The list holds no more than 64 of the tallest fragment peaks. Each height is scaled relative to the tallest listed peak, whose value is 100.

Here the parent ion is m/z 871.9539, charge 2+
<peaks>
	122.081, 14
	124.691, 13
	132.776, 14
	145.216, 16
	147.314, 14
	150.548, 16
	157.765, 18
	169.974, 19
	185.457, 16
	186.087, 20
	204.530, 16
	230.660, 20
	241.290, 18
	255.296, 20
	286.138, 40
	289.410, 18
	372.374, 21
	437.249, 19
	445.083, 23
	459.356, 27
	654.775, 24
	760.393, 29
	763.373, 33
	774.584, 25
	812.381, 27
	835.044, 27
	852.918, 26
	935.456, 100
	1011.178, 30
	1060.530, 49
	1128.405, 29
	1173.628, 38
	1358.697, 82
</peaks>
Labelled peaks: b3+ 286.138, y7+ 760.393, y10+ 1060.530, y11+ 1173.628, y13+ 1358.697
Match: DGLVGQIQATSQALGER (90%)
Mods: none
Chemical formula: C72H123N23O27
Calculated mass: 1741.8959 Da
Intensity explained: 27%
Bonds covered: 5 of 16
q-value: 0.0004
Neutral mass: 1741.893 Da

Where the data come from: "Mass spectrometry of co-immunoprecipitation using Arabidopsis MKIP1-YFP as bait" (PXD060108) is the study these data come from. The analysed material came from Arabidopsis thaliana. Recorded for this sample: strain: Col-0; extract: anti-YFP co-immunoprecipitate. Proteins were proteolysed with trypsin. These spectra were measured on Q Exactive. Fragments with a clear isotope pattern were recalculated as singly charged ions.